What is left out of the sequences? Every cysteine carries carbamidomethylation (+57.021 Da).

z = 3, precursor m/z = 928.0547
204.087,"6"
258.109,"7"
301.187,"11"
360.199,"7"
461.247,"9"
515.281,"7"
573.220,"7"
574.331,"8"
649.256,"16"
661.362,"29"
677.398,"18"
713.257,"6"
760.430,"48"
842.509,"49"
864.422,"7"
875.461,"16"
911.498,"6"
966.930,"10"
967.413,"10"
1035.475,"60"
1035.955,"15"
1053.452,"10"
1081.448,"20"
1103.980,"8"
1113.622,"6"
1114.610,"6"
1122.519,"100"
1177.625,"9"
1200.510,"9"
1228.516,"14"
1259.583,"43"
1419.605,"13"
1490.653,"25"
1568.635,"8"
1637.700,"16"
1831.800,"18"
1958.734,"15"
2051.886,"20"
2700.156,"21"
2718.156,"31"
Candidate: [Acetyl]-M[Oxidation]EQEHHTGHFACHSCDVSLTGQR (confident)
Modifications: acetylation on the N-terminus and oxidation on M1 | Elemental formula: C112H168N38O40S3 | Backbone bonds with an ion: 16 of 22 | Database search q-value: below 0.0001
Ion assignments: 360.20 y3, 461.25 y4, 574.33 y5, 661.36 y6, 760.43 y7, 875.46 y8, 1035.48 y9, 1122.52 y10, 1259.58 y11, 1419.61 y12, 1490.65 y13, 1637.70 y14, 1831.80 y16, 966.93 y17^2+, 1103.98 y19^2+, 713.26 b5, 573.22 b9^2+, 2051.89 y18-H2O, 649.26 b5-CH4SO, 1081.45 b9-CH4SO, 1228.52 b10-CH4SO, 1958.73 b16-CH4SO, 258.11 internal-EQ

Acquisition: The specimen is from Schistosoma mansoni. Sample conditions: material: male posterior third (back end); time: adult, 45 days after mouse infection; sex: male. Digestion of the proteins employed trypsin.